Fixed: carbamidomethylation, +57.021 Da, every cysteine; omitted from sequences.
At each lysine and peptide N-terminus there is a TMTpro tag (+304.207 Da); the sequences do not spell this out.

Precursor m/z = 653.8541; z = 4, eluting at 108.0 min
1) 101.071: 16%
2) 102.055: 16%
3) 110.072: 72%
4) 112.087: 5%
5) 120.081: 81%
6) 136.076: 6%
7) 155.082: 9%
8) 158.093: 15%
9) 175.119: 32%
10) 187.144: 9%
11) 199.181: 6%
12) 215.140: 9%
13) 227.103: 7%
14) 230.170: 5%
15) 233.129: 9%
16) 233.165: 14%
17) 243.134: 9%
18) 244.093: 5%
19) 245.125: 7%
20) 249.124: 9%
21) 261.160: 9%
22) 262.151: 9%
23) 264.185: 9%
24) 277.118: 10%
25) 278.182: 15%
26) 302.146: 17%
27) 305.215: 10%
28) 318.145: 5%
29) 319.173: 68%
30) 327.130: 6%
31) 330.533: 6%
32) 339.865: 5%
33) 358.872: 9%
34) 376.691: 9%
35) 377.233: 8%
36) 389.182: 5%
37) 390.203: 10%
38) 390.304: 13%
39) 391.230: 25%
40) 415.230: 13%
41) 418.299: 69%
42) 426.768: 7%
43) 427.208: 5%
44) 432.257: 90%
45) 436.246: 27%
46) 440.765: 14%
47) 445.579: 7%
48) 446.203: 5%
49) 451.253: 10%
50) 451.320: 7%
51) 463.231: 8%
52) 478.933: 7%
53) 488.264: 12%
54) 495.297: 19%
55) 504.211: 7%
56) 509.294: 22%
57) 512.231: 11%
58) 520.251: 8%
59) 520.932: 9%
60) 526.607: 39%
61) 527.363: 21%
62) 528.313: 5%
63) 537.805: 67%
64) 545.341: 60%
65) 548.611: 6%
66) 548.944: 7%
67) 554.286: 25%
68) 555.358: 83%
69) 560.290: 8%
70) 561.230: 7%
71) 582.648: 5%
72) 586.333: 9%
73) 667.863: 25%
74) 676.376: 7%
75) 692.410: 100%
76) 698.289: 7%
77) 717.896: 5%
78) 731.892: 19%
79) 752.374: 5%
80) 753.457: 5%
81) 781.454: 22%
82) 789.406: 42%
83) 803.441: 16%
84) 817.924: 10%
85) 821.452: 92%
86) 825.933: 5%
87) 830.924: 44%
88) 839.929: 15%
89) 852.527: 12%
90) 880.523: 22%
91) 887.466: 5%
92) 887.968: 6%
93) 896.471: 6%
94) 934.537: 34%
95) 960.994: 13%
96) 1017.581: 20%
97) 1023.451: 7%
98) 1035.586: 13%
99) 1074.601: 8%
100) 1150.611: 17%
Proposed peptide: LHPEVHGPYQDTLEFLLGSR 0.99
Molecular formula: C113[13C]7H183N29[15N]2O34; Theoretical neutral mass: 2611.3719 Da; Precursor error: +5.9 ppm; Intensity explained: 86%; Backbone bonds with an ion: 18 of 19; Organism: Homo sapiens
Assigned peaks: 101.071 [imm Q]; 102.055 [imm E]; 110.072 [imm H]; 112.087 [imm R-NH3]; 120.081 [imm F]; 136.076 [imm Y]; 155.082 [int GP]; 158.093 [y1-NH3]; 175.119 [y1]; 187.144 [int TL-CO]; 215.140 [int TL]; 227.103 [int PE]; 233.165 [int FL-CO]; 243.134 [int LE]; 244.093 [int QD]; 245.125 [y2-NH3]; 249.124 [int EF-CO]; 261.160 [int FL]; 262.151 [y2]; 277.118 [int EF]; 278.182 [b2++]; 302.146 [y3-NH3]; 305.215 [intact tag]; 318.145 [int GPY]; 319.173 [y3]; 339.865 [b6+++]; 358.872 [b7+++]; 389.182 [int PYQ]; 390.203 [int LEF]; 390.304 [a1]; 391.230 [b4++]; 415.230 [y4-NH3]; 418.299 [b1]; 432.257 [y4]; 440.765 [b5++]; 445.579 [b9+++]; 446.203 [int GPYQ]; 463.231 [int HPEV]; 488.264 [b10+++]; 504.211 [int PYQD]; 509.294 [b6++]; 520.251 [int PEVHG]; 526.607 [b11+++]; 527.363 [a2]; 528.313 [y5-NH3]; 537.805 [b7++]; 545.341 [y5]; 555.358 [b2]; 560.290 [b12+++]; 586.333 [b8++]; 667.863 [b9++]; 692.410 [y6]; 731.892 [b10++]; 753.457 [a4]; 781.454 [b4]; 789.406 [b11++]; 803.441 [y7-H2O]; 821.452 [y7]; 830.924 [b12-H2O++]; 839.929 [b12++]; 852.527 [a5]; 880.523 [b5]; 887.466 [b13-H2O++]; 887.968 [b13-H2O++ isotope]; 896.471 [b13++]; 934.537 [y8]; 960.994 [b14++]; 1017.581 [b6]; 1035.586 [y9]; 1074.601 [b7]; 1150.611 [y10]

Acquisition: Recorded for this sample: organism: Homo sapiens; influenza A virus; strain: A549; material: cells; fraction: F14. Digestion of the proteins employed trypsin. Peptides were fragmented with HCD.